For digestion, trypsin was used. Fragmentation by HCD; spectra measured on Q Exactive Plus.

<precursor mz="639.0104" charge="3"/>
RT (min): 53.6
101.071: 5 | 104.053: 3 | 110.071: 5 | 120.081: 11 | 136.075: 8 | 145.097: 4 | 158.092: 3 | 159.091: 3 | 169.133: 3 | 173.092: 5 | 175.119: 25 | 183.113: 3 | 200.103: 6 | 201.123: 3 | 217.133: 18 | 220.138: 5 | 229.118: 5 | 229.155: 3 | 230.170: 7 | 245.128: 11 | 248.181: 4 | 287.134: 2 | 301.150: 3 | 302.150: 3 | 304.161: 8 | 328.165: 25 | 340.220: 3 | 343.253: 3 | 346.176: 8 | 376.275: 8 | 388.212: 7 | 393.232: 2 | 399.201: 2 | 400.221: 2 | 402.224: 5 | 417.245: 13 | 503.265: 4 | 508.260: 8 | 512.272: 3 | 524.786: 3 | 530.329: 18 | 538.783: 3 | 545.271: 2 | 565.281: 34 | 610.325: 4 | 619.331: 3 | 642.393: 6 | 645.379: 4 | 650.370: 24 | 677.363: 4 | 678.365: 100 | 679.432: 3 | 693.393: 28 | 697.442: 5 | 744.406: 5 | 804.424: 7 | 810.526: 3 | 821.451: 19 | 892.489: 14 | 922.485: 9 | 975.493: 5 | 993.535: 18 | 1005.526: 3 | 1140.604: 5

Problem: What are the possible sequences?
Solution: (tmt)-YDGLPFTAQYILER
Confidence: 99%

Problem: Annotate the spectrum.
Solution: 101.071 -> immonium Q | 120.081 -> immonium F | 136.075 -> immonium Y | 145.097 -> internal TA-CO | 158.092 -> y1-NH3+ | 173.092 -> internal TA | 175.119 -> y1+ | 200.103 -> internal AQ | 217.133 -> internal PF-CO | 230.170 -> intact tag | 245.128 -> internal PF | 287.134 -> y2-NH3+ | 301.150 -> internal TAQ | 304.161 -> y2+ | 328.165 -> internal PFT-H2O | 346.176 -> internal PFT | 393.232 -> b1+ | 400.221 -> y3-NH3+ | 402.224 -> y6-H2O++ | 417.245 -> y3+ | 508.260 -> b2+ | 530.329 -> y4+ | 545.271 -> internal PFTAQ | 565.281 -> b3+ | 610.325 -> y10-H2O++ | 619.331 -> y10++ | 650.370 -> a4+ | 678.365 -> b4+ | 693.393 -> y5+ | 804.424 -> y6-NH3+ | 821.451 -> y6+ | 892.489 -> y7+ | 922.485 -> b6+ | 993.535 -> y8+ | 1005.526 -> b7-H2O+ | 1140.604 -> y9+

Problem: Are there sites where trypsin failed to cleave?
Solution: Count: 0.

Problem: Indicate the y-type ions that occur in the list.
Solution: y1, y2, y3, y4, y5, y6, y7, y8, y9 and y10.

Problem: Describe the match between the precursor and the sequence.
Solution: Calculated m/z 639.0103 implies an error of +0.2 ppm.